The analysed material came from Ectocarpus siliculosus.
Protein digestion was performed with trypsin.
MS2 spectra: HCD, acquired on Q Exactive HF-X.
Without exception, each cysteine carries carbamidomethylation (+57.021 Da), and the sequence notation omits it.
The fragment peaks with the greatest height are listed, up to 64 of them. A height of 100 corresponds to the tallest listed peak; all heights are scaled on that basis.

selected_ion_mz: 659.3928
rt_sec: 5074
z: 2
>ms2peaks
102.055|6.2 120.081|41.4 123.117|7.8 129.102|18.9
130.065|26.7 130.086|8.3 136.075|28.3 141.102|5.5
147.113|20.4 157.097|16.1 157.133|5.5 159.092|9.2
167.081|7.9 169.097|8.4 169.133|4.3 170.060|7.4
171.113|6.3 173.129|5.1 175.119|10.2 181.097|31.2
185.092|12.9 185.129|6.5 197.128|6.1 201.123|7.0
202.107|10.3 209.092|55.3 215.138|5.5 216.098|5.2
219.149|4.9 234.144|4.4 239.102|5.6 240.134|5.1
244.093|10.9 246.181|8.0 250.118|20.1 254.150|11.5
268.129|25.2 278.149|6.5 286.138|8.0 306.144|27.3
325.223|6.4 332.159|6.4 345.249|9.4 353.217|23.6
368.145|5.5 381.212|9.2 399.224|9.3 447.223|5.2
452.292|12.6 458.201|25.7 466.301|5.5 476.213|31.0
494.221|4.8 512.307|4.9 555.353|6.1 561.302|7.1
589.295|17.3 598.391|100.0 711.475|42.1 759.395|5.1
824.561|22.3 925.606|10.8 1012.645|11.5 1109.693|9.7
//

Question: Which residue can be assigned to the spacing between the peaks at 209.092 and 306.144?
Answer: The separation is 97.052, consistent with proline (P) at residue mass 97.053.

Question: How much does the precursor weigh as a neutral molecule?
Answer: Result 1316.771 Da; calc: (m/z − 1.00728) × 2.

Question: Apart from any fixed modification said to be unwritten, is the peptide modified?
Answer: Yes. On the peptide: cyclisation to pyroglutamate on the N-terminus.

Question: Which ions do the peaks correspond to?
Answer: {"y1": 147.113, "y2": 246.181, "y3": 345.249, "y6": 598.391, "y7": 711.475, "y8": 824.561, "y9": 925.606, "y10": 1012.645, "y11": 1109.693, "y11^2": 555.353, "b2": 209.092, "b3": 306.144, "b5": 494.221, "y1-H2O": 129.102, "y1-NH3": 130.086, "b5-H2O": 476.213, "b6-H2O": 589.295, "a2": 181.097, "a3": 278.149, "int. GV": 157.097, "int. PS-H2O": 167.081, "int. PS": 185.092, "int. TI-H2O": 197.128, "int. TI": 215.138, "int. PGV": 254.150, "int. PST-H2O": 268.129, "int. PST": 286.138, "int. PGVV": 353.217, "int. PSTI": 399.224, "int. PSTII": 512.307}

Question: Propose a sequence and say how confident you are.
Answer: [Gln->pyro-Glu]-QPPSTIIPGVVVK (confidence 99%)